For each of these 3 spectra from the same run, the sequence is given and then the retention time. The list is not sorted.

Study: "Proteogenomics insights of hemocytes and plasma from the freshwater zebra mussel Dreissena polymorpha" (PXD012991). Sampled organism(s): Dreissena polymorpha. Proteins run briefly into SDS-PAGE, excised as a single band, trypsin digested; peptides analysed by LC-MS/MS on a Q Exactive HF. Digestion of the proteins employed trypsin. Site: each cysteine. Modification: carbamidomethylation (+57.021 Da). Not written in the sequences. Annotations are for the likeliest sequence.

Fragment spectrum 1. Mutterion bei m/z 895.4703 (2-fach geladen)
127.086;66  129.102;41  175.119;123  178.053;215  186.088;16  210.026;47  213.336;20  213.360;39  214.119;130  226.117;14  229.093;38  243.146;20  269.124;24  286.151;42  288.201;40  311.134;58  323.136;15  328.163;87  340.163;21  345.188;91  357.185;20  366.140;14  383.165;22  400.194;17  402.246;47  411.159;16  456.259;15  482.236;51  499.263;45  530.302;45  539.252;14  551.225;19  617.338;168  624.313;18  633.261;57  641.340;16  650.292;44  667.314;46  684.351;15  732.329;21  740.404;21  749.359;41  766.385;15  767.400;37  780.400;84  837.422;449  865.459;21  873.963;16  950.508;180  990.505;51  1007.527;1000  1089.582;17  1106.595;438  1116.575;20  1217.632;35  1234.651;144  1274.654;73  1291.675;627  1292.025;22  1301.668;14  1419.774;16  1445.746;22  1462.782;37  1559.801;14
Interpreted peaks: 175.119 y1 +R, 288.201 y2 +I, 402.246 y3 +N, 530.302 y4 +Q, 617.338 y5 +S, 780.400 y6 +Y, 837.422 y7 +G, 950.508 y8 +L, 1007.527 y9 +G, 1106.595 y10 +V, 1234.651 y11 +Q, 1291.675 y12 +G, 1462.782 y13 +K[Carbamyl], 214.119 b2 +VN, 328.163 b3 +N, 499.263 b4 +K[Carbamyl], 990.505 y9-NH3, 1217.632 y11-NH3, 1274.654 y12-NH3, 1445.746 y13-NH3, 1559.801 y14-NH3, 311.134 b3-NH3, 482.236 b4-NH3, 539.252 b5-NH3, 667.314 b6-NH3, 766.385 b7-NH3, 186.088 internal-GQ, 229.093 internal-NN, 286.151 internal-NK[Carbamyl], 357.185 internal-K[Carbamyl]GQ, 400.194 internal-NNK[Carbamyl], 456.259 internal-K[Carbamyl]GQV
Best candidate: VNNK[Carbamyl]GQVGLGYSQNIR
Chance of being right: 90%
tR = 45.0 min

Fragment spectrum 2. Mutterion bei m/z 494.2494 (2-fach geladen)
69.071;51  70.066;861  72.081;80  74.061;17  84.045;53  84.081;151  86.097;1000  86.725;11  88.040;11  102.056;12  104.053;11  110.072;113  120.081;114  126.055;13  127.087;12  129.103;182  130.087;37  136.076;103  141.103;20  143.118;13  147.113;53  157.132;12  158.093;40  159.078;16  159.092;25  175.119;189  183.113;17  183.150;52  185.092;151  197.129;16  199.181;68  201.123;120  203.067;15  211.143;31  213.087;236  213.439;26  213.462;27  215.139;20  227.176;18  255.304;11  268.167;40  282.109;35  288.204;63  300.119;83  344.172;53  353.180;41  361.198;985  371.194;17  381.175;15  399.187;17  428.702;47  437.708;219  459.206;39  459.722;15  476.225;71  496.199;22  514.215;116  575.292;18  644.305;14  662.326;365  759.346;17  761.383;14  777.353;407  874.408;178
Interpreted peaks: 175.119 y1 +R, 361.198 y2 +W, 476.225 y3 +D, 575.292 y4 +V, 662.326 y5 +S, 777.353 y6 +D, 874.408 y7 +P, 437.708 y7(2+), 211.143 b2 +IP, 158.093 y1-NH3, 344.172 y2-NH3, 759.346 y6-H2O, 428.702 y7-H2O(2+), 183.150 a2, 185.092 internal-PD-CO, 203.067 internal-DS, 213.087 internal-PD, 282.109 internal-PDS-H2O, 300.119 internal-PDS, 399.187 internal-PDSV, 514.215 internal-PDSVD, 70.066 P immonium, 72.081 V immonium, 86.097 L/I immonium, 88.040 D immonium, 159.092 W immonium
Best candidate: IPDSVDWR
Chance of being right: 99%
tR = 49.1 min

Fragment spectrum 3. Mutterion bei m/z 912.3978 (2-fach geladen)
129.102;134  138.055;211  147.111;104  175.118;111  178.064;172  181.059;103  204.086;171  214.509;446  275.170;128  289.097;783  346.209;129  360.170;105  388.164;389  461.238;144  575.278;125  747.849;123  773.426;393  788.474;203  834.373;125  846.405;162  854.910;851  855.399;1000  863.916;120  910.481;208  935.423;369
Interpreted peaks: 147.111 y1 +K, 275.170 y3 +AG, 346.209 y4 +A, 461.238 y5 +N[Deamidated], 575.278 y6 +N, 834.373 y8 +MQ, 935.423 y9 +T, 289.097 b2 +CQ, 388.164 b3 +V, 129.102 y1-H2O, 360.170 a3
Best candidate: CQVQNCVTMQNN[Deamidated]AAGK
Chance of being right: 90%
Not ruled out: CQVQNCVTMQN[Deamidated]NAAGK [10%]
tR = 31.7 min